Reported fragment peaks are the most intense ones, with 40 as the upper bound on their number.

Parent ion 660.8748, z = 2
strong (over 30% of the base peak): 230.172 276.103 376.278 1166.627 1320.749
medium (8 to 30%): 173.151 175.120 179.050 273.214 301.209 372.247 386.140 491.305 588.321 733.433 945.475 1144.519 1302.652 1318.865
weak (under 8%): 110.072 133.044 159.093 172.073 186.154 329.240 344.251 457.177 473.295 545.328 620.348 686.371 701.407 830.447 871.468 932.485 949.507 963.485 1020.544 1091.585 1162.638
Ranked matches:
* (+229.16)-AATDLEDK(+229.16) (firm)
Theoretical neutral mass: 1319.7338 Da | Bonds covered: 7 of 7 | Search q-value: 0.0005 | Protein match: Ancillary SecYEG translocon subunit (H16_A2362, Q0K964) | Position in protein: 75-82 | Taxon: Cupriavidus necator | Observed mass: 1319.735 Da | Order not fixed by the main ion series: none
Peak annotations: 376.278 is y1 | 491.305 is y2 | 620.348 is y3 | 733.433 is y4 | 949.507 is y6 | 1020.544 is y7 | 301.209 is b1 | 372.247 is b2 | 473.295 is b3 | 588.321 is b4 | 701.407 is b5 | 830.447 is b6 | 945.475 is b7 | 932.485 is y6-NH3 | 273.214 is a1 | 344.251 is a2 | 1320.749 is parent | 230.172 is cleaved tag

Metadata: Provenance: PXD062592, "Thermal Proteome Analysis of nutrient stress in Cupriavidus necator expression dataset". Taxon: Cupriavidus necator H16. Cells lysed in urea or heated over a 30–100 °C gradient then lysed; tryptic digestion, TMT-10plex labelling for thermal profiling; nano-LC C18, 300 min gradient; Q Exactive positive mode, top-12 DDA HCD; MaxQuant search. The sample: strain: H16; material: cells. Proteins were subjected to digestion with trypsin. Analysis was carried out on Q Exactive. These are deconvoluted peaks, so an ion of higher charge, the precursor included, can appear at its 1+ m/z.